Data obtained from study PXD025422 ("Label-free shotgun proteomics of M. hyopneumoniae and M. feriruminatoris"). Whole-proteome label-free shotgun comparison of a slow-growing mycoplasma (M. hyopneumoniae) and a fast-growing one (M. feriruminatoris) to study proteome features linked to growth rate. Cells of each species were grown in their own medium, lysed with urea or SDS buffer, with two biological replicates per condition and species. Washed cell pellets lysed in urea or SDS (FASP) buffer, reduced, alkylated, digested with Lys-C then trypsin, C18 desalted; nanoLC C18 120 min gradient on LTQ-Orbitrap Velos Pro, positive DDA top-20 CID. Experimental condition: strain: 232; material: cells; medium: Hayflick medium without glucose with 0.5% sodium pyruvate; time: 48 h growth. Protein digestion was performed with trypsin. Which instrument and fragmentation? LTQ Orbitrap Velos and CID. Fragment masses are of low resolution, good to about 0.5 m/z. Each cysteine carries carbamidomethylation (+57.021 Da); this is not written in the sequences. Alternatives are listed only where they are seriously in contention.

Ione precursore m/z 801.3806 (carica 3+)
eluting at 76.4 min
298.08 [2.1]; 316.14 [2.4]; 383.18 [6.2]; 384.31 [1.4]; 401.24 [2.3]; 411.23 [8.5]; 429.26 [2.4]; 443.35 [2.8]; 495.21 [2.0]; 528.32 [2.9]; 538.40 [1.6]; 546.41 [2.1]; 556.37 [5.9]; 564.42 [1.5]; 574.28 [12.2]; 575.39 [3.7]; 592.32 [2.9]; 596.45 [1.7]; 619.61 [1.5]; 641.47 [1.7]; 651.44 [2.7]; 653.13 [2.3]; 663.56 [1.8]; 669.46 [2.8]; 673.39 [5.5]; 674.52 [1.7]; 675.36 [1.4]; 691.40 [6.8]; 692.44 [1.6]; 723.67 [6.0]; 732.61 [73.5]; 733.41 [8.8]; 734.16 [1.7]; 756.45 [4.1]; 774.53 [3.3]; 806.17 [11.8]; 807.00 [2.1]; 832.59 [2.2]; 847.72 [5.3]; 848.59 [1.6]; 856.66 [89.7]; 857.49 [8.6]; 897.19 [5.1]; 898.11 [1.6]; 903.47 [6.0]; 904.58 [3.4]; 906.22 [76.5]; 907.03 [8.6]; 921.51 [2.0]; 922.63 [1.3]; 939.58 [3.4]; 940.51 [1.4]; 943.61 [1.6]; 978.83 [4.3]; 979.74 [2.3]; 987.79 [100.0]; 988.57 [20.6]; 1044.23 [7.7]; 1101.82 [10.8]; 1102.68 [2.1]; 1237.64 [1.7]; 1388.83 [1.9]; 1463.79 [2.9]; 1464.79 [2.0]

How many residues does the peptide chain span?
Residue count: 20.

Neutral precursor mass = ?
Applying (m/z − 1.00728) × 3 yields 2401.120 Da.

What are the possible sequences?
1) EADIYVTFPENYQVHTYANK (confidence 99%)

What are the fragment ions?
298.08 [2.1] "b(3)-H2O"; 316.14 [2.4] "b(3)"; 383.18 [6.2] "?"; 384.31 [1.4] "?"; 401.24 [2.3] "a(4)"; 411.23 [8.5] "b(4)-H2O"; 429.26 [2.4] "b(4)"; 443.35 [2.8] "?"; 495.21 [2.0] "y(4)"; 528.32 [2.9] "?"; 538.40 [1.6] "?"; 546.41 [2.1] "?"; 556.37 [5.9] "?"; 564.42 [1.5] "?"; 574.28 [12.2] "b(5)-H2O or b(10)-H2O(2+)"; 575.39 [3.7] "?"; 592.32 [2.9] "b(5)"; 596.45 [1.7] "?"; 619.61 [1.5] "?"; 641.47 [1.7] "?"; 651.44 [2.7] "?"; 653.13 [2.3] "?"; 663.56 [1.8] "?"; 669.46 [2.8] "?"; 673.39 [5.5] "b(6)-H2O"; 674.52 [1.7] "b(6)-H2O iso1"; 675.36 [1.4] "?"; 691.40 [6.8] "b(6)"; 692.44 [1.6] "b(6) iso1"; 723.67 [6.0] "?"; 732.61 [73.5] "y(12)(2+)"; 733.41 [8.8] "?"; 734.16 [1.7] "?"; 756.45 [4.1] "?"; 774.53 [3.3] "?"; 806.17 [11.8] "y(13)(2+)"; 807.00 [2.1] "?"; 832.59 [2.2] "y(7)"; 847.72 [5.3] "?"; 848.59 [1.6] "?"; 856.66 [89.7] "y(14)(2+)"; 857.49 [8.6] "?"; 897.19 [5.1] "?"; 898.11 [1.6] "?"; 903.47 [6.0] "?"; 904.58 [3.4] "?"; 906.22 [76.5] "y(15)(2+)"; 907.03 [8.6] "?"; 921.51 [2.0] "b(8)-H2O"; 922.63 [1.3] "b(8)-H2O iso1"; 939.58 [3.4] "b(8)"; 940.51 [1.4] "b(8) iso1"; 943.61 [1.6] "?"; 978.83 [4.3] "?"; 979.74 [2.3] "?"; 987.79 [100.0] "y(16)(2+)"; 988.57 [20.6] "?"; 1044.23 [7.7] "y(17)(2+)"; 1101.82 [10.8] "y(18)(2+)"; 1102.68 [2.1] "?"; 1237.64 [1.7] "y(10)"; 1388.83 [1.9] "?"; 1463.79 [2.9] "y(12)"; 1464.79 [2.0] "y(12) iso1"

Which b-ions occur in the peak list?
b3, b4, b5, b6 and b8.

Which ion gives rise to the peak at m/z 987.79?
m/z 987.79, ion y(16)(2+), the last 16 residues (YVTFPENYQVHTYANK), charge 2+.

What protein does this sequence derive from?
Trigger factor (tig, Q601G9, Mesomycoplasma hyopneumoniae), residues 212 to 231.

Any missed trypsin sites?
No site was missed.